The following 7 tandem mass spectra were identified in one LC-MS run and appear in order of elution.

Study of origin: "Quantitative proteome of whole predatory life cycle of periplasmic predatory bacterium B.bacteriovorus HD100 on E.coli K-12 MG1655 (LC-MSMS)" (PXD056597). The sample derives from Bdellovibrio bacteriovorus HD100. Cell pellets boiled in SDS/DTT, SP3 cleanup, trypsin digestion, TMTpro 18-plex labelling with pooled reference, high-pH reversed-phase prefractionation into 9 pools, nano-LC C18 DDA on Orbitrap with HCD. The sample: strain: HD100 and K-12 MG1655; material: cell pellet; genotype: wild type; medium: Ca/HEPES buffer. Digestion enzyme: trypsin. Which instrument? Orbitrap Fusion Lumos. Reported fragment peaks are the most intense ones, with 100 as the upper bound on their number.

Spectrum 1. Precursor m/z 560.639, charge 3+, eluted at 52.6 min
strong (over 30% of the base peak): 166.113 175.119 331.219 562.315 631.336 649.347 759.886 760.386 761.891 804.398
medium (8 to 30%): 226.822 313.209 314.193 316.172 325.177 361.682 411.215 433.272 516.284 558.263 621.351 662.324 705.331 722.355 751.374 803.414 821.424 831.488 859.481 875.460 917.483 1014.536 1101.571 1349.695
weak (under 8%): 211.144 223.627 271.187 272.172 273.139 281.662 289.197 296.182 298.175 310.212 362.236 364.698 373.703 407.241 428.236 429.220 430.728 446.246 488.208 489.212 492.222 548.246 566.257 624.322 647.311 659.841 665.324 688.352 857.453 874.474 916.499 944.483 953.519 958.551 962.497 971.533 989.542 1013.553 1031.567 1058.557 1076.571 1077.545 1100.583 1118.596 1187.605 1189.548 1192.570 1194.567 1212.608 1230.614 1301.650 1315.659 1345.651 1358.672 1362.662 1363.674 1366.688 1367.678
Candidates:
1. (+304.21)-GAESPIVFEDRR (99%)
Mods: a TMTpro tag on the N-terminus | Monoisotopic mass: 1678.8963 Da | Source protein: Putative glycosyl transferase (Bd1561, Q6MMR3) | Protein's organism: Bdellovibrio bacteriovorus | Observed mass: 1678.895 Da | Residues whose order the peaks leave open: P5-I6, F8-E9
Ion assignments:
m/z 166.113: y2(2+)
m/z 175.119: y1
m/z 211.144: internal PI
m/z 223.627: y3(2+)
m/z 298.175: internal SPI
m/z 310.212: internal PIV
m/z 313.209: y2-H2O
m/z 314.193: y2-NH3
m/z 331.219: y2
m/z 361.682: y5(2+)
m/z 362.236: b1
m/z 411.215: y6(2+)
m/z 428.236: y3-H2O
m/z 429.220: y3-NH3
m/z 433.272: b2
m/z 446.246: y3
m/z 516.284: y8(2+)
m/z 548.246: internal FEDR
m/z 558.263: y4-NH3
m/z 562.315: b3
m/z 621.351: a4
m/z 624.322: y10(2+)
m/z 631.336: b4-H2O
m/z 649.347: b4
m/z 659.841: y11(2+)
m/z 705.331: y5-NH3
m/z 722.355: y5
m/z 803.414: y6-H2O
m/z 804.398: y6-NH3
m/z 821.424: y6
m/z 831.488: a6
m/z 859.481: b6
m/z 916.499: y7-H2O
m/z 917.483: y7-NH3
m/z 958.551: b7
m/z 1013.553: y8-H2O
m/z 1014.536: y8-NH3
m/z 1031.567: y8
m/z 1100.583: y9-H2O
m/z 1101.571: y9-NH3
m/z 1118.596: y9
m/z 1230.614: y10-NH3
m/z 1301.650: y11-NH3
m/z 1349.695: b10

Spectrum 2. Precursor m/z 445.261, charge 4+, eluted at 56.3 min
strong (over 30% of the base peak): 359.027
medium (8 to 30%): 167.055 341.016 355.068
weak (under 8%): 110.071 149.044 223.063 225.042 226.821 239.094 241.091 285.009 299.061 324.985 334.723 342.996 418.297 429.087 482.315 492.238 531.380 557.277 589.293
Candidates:
1. (+304.21)-IIHVLTAHPTESR (90%)
Mods: a TMTpro tag on the N-terminus | Monoisotopic mass: 1777.0171 Da | Source protein: Phosphoenolpyruvate carboxylase (ppc, Q6MQ73) | Protein's organism: Bdellovibrio bacteriovorus | Observed mass: 1777.015 Da | Residues whose order the peaks leave open: V4-H8, T10-R13
Ion assignments:
m/z 110.071: immonium H
m/z 334.723: b3(2+)
m/z 418.297: b1
m/z 482.315: b6-H2O(2+)
m/z 492.238: y4
m/z 531.380: b2
m/z 589.293: y5

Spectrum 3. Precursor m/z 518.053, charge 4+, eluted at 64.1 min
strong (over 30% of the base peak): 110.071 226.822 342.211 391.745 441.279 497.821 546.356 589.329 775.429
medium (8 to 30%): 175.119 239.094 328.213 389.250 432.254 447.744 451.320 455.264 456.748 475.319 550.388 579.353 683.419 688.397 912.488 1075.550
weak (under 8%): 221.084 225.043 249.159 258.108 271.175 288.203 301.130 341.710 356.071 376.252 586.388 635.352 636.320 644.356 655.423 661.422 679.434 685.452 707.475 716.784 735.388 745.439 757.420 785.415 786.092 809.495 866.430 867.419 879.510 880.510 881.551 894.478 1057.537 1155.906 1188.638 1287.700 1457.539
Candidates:
1. (+304.21)-LGAHVVLYHSVAETLR (99%)
Mods: a TMTpro tag on the N-terminus | Monoisotopic mass: 2068.1754 Da | Source protein: Universal stress protein (Bd3193, Q6MIG5) | Protein's organism: Bdellovibrio bacteriovorus | Observed mass: 2068.183 Da | Residues whose order the peaks leave open: L1-G2, A12-E13
Ion assignments:
m/z 110.071: immonium H
m/z 175.119: y1
m/z 271.175: y2-NH3
m/z 288.203: y2
m/z 301.130: internal YH
m/z 342.211: b4(2+)
m/z 389.250: y3
m/z 391.745: b5(2+)
m/z 432.254: b9(3+)
m/z 441.279: b6(2+)
m/z 447.744: y8-H2O(2+)
m/z 456.748: y8(2+)
m/z 475.319: b2
m/z 497.821: b7(2+)
m/z 546.356: b3
m/z 579.353: b8(2+)
m/z 589.329: y5
m/z 635.352: y11-H2O(2+)
m/z 644.356: y11(2+)
m/z 655.423: a4
m/z 683.419: b4
m/z 688.397: y6
m/z 757.420: y7-H2O
m/z 775.429: y7
m/z 881.551: b6
m/z 894.478: y8-H2O
m/z 912.488: y8
m/z 1057.537: y9-H2O
m/z 1075.550: y9
m/z 1188.638: y10
m/z 1287.700: y11

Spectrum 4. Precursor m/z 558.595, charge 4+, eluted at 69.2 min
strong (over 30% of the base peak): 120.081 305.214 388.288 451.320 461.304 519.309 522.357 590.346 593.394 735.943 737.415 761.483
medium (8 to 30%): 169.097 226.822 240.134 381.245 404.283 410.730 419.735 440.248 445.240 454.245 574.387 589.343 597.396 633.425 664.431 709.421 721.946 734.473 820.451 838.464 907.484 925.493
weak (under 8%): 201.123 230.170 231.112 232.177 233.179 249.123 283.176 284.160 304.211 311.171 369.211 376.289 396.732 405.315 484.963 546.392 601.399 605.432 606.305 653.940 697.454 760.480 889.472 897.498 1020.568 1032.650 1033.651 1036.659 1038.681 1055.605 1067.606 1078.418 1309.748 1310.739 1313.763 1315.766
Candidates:
1. (+304.21)-VDAFTSIK(+304.21)PAAAK(+304.21) (99%)
Mods: a TMTpro tag on the N-terminus, a TMTpro tag on K8 and a TMTpro tag on K13 | Monoisotopic mass: 2230.3507 Da | Source protein: Molybdopterin oxidoreductase, iron-sulfur binding subunit (hmoA, Q6MML9) | Protein's organism: Bdellovibrio bacteriovorus | Observed mass: 2230.351 Da | Residues whose order the peaks leave open: none
Ion assignments:
m/z 120.081: immonium F
m/z 169.097: internal PA
m/z 201.123: internal SI
m/z 231.112: internal FT-H2O
m/z 240.134: internal PAA
m/z 249.123: internal FT
m/z 305.214: whole tag
m/z 311.171: internal PAAA
m/z 376.289: a1
m/z 381.245: y5(2+)
m/z 404.283: b1
m/z 451.320: y1
m/z 519.309: b2
m/z 522.357: y2
m/z 546.392: internal IK(+304.21)
m/z 590.346: b3
m/z 593.394: y3
m/z 597.396: y6(2+)
m/z 601.399: internal K(+304.21)PA
m/z 633.425: internal SIK(+304.21)
m/z 653.940: y7(2+)
m/z 664.431: y4
m/z 697.454: y8(2+)
m/z 709.421: a4
m/z 734.473: internal TSIK(+304.21)
m/z 735.943: b8(2+)
m/z 737.415: b4
m/z 761.483: y5
m/z 820.451: b5-H2O
m/z 838.464: b5
m/z 897.498: a6
m/z 907.484: b6-H2O
m/z 925.493: b6
m/z 1020.568: b7-H2O

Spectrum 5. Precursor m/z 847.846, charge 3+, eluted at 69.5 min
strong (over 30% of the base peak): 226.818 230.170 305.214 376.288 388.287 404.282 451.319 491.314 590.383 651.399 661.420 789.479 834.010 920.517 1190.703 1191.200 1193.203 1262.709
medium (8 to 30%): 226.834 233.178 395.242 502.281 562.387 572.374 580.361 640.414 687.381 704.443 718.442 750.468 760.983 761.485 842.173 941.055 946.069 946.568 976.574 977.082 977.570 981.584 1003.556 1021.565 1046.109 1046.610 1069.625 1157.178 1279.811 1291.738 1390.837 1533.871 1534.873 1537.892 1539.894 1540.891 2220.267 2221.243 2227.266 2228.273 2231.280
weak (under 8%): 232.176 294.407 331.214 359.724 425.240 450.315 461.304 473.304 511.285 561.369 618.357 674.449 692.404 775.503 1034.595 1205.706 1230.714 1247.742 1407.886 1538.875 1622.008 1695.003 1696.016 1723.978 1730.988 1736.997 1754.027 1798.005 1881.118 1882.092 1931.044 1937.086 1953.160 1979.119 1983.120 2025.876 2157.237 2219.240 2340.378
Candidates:
1. (+304.21)-VSVAGAMTLQK(+304.21)PVAEK(+304.21) (99%)
Mods: a TMTpro tag on the N-terminus, a TMTpro tag on K11 and a TMTpro tag on K16 | Monoisotopic mass: 2540.5182 Da | Source protein: Long-chain-fatty-acid--CoA ligase (fadD, Q6MM42) | Protein's organism: Bdellovibrio bacteriovorus | Observed mass: 2540.516 Da | Residues whose order the peaks leave open: none
Ion assignments:
m/z 305.214: whole tag
m/z 376.288: a1
m/z 404.282: b1
m/z 451.319: y1
m/z 473.304: b2-H2O
m/z 491.314: b2
m/z 561.369: internal QK(+304.21)
m/z 562.387: a3
m/z 572.374: b3-H2O
m/z 580.361: y2
m/z 590.383: b3
m/z 640.414: y6(2+)
m/z 651.399: y3
m/z 661.420: b4
m/z 674.449: internal LQK(+304.21)
m/z 704.443: y7(2+)
m/z 718.442: b5
m/z 750.468: y4
m/z 760.983: y8(2+)
m/z 761.485: a6
m/z 775.503: internal TLQK(+304.21)
m/z 789.479: b6
m/z 842.173: precursor-NH3(3+)
m/z 920.517: b7
m/z 941.055: y12(2+)
m/z 946.069: b13(2+)
m/z 946.568: b13(2+) iso1
m/z 976.574: y13(2+)
m/z 977.082: y13(2+) iso1
m/z 981.584: b14(2+)
m/z 1003.556: b8-H2O
m/z 1021.565: b8
m/z 1046.109: b15(2+)
m/z 1046.610: b15(2+) iso1
m/z 1069.625: y15(2+)
m/z 1262.709: b10
m/z 1279.811: y6
m/z 1407.886: y7
m/z 1622.008: y9
m/z 1695.003: b11
m/z 1696.016: b11 iso1
m/z 1881.118: y12

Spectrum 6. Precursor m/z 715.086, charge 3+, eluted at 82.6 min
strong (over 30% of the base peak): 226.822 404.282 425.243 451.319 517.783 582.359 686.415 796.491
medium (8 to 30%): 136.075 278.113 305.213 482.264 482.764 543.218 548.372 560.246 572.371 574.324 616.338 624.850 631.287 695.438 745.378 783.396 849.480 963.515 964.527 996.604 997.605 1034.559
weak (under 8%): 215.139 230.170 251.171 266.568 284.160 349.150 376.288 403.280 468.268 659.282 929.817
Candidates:
1. (+304.21)-VPANYNAITVTIMK(+304.21) (99%)
Mods: a TMTpro tag on the N-terminus and a TMTpro tag on K14 | Monoisotopic mass: 2142.2368 Da | Source protein: Outer membrane protein beta-barrel domain-containing protein (Bd2526, Q6MK84) | Protein's organism: Bdellovibrio bacteriovorus | Observed mass: 2142.236 Da | Residues whose order the peaks leave open: P2-A3, T9-V10
Ion assignments:
m/z 136.075: immonium Y
m/z 215.139: internal IT
m/z 278.113: internal NY
m/z 305.213: whole tag
m/z 349.150: internal ANY
m/z 376.288: a1
m/z 404.282: b1
m/z 451.319: y1
m/z 560.246: internal PANYN
m/z 572.371: b3
m/z 582.359: y2
m/z 686.415: b4
m/z 695.438: y3
m/z 796.491: y4
m/z 849.480: b5
m/z 963.515: b6
m/z 996.604: y6
m/z 997.605: y6 iso1
m/z 1034.559: b7

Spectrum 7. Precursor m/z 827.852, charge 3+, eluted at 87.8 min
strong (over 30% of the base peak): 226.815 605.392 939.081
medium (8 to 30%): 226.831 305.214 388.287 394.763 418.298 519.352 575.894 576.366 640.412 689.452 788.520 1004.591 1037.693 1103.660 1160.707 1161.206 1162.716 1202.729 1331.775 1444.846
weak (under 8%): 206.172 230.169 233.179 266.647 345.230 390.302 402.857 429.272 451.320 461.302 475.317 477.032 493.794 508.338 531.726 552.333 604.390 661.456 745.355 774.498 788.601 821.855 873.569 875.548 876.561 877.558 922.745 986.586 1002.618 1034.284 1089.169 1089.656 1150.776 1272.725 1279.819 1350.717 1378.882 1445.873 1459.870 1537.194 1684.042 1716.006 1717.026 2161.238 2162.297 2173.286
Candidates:
1. (+304.21)-IGTLVSEVVEIK(+304.21)PGK(+304.21) (99%)
Mods: a TMTpro tag on the N-terminus, a TMTpro tag on K12 and a TMTpro tag on K15 | Monoisotopic mass: 2480.5399 Da | Source protein: DUF3108 domain-containing protein (Bd1501, Q6MMX2) | Protein's organism: Bdellovibrio bacteriovorus | Observed mass: 2480.534 Da | Residues whose order the peaks leave open: none
Ion assignments:
m/z 305.214: whole tag
m/z 390.302: a1
m/z 418.298: b1
m/z 451.320: y1
m/z 475.317: b2
m/z 508.338: y2
m/z 519.352: y4(2+)
m/z 575.894: y5(2+)
m/z 576.366: b3
m/z 605.392: y3
m/z 640.412: y6(2+)
m/z 661.456: a4
m/z 689.452: b4
m/z 774.498: internal VEIK(+304.21)
m/z 788.520: b5
m/z 821.855: precursor-H2O(3+)
m/z 875.548: b6
m/z 939.081: b12(2+)
m/z 986.586: b7-H2O
m/z 1004.591: b7
m/z 1037.693: y4
m/z 1103.660: b8
m/z 1150.776: y5
m/z 1202.729: b9
m/z 1279.819: y6
m/z 1331.775: b10
m/z 1378.882: y7
m/z 1444.846: b11